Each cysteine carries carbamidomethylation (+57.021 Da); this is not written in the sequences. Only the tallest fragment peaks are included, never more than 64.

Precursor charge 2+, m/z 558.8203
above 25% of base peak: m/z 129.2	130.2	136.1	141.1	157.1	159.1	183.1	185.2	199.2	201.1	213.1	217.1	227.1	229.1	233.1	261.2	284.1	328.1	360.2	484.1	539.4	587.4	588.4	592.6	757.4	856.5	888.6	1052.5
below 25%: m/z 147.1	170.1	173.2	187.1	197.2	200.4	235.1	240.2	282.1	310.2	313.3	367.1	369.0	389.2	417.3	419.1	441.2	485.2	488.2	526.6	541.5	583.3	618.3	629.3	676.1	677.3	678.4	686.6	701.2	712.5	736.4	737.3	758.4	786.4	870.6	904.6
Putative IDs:
#1 M(ox)LVGIPTEIK, firm
Modifications: oxidation on M1
Formula: C50H89N11O15S
Calculated monoisotopic mass: 1115.6260 Da
Precursor mass error: +0.0 ppm
Cleavages seen: 6 of 9
Protein: Alanine dehydrogenase (ald, A0QVQ8)
Species: Mycolicibacterium smegmatis
Measured neutral mass: 1115.626 Da
Stretches of unproven order: M1-L2, P6-T7, E8-I9
Fragment assignments: y1-H2O = 129.2, y1 = 147.1, a2 = 233.1, b2 = 261.2, b3 = 360.2, y3 = 389.2, b4 = 417.3, y5 = 587.4, y5 M+1 = 588.4, y7 = 757.4, y8 = 856.5

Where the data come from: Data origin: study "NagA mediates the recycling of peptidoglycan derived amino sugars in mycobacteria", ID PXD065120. The material is from Mycolicibacterium smegmatis. Sample conditions: material: whole cells; medium: Middlebrook 7H9; time: mid-exponential phase (OD600 0.8); genotype: wild type. The protease used was trypsin. Acquired on Orbitrap Fusion. Expect fragment mass errors of up to 0.5 m/z.